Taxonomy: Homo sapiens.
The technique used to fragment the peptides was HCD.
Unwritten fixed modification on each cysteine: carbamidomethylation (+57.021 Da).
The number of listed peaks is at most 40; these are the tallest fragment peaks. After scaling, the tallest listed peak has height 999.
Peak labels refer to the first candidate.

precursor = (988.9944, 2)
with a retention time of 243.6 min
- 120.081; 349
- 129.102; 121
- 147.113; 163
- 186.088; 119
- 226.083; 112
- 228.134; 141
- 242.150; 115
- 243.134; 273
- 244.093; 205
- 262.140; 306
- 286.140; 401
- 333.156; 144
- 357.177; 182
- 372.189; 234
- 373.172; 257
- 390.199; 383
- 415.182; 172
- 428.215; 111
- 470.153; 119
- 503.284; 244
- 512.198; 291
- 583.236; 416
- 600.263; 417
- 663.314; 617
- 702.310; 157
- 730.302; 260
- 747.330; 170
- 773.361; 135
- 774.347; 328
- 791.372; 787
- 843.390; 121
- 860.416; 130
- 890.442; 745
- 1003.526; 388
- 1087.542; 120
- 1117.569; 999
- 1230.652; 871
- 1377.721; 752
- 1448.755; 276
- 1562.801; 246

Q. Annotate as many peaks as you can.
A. 120.081 imm. F, 129.102 y(1)-H2O, 147.113 y(1), 186.088 int. NA, 226.083 int. EN-H2O, 228.134 int. LN, 242.150 int. IQ, 243.134 int. LE, 244.093 int. EN, 262.140 y(2), 286.140 b(3), 333.156 int. NAF, 357.177 int. LEN, 372.189 y(3)-H2O, 373.172 y(3)-NH3, 390.199 y(3), 415.182 b(4), 428.215 int. LENA, 503.284 y(4), 512.198 b(5)-NH3, 583.236 b(6)-NH3, 600.263 b(6), 663.314 y(5), 730.302 b(7)-NH3, 747.330 b(7), 774.347 y(6)-NH3, 791.372 y(6), 843.390 b(8)-NH3, 860.416 b(8), 890.442 y(7), 1003.526 y(8), 1087.542 b(10), 1117.569 y(9), 1230.652 y(10), 1377.721 y(11), 1448.755 y(12), 1562.801 y(13)

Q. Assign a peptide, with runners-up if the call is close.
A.
1. GDLENAFLNLVQCIQN(deam)K, near certain, 98%